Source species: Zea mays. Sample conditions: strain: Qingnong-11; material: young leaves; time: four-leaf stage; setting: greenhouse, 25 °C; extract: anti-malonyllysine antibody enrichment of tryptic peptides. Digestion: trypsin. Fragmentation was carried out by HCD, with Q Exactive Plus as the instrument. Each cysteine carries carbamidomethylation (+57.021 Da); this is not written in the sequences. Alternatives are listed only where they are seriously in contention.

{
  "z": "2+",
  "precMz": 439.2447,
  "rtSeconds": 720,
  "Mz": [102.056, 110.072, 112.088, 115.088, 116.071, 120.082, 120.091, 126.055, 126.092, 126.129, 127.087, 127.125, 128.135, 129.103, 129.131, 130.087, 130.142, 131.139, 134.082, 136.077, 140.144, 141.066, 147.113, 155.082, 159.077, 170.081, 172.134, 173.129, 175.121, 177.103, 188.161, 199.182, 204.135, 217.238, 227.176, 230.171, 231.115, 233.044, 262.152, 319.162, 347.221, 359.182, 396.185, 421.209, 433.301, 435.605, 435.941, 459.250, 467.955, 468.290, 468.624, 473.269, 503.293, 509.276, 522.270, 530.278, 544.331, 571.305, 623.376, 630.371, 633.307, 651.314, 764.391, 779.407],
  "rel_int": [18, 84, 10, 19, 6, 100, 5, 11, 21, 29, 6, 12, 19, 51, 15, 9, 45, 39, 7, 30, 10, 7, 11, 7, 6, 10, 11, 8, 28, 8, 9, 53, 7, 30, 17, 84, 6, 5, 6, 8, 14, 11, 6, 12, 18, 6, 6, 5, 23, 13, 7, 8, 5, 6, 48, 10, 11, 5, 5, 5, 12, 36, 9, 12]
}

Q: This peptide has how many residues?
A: Number of residues: 7.

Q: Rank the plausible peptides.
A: LIEPYSR
How sure: very strong

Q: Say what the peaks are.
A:
175.12,y1
262.15,y2
522.27,y4
651.31,y5
764.39,y6
227.18,b2
633.31,y5-H2O
199.18,a2
102.06,imm E
112.09,imm R-NH3
136.08,imm Y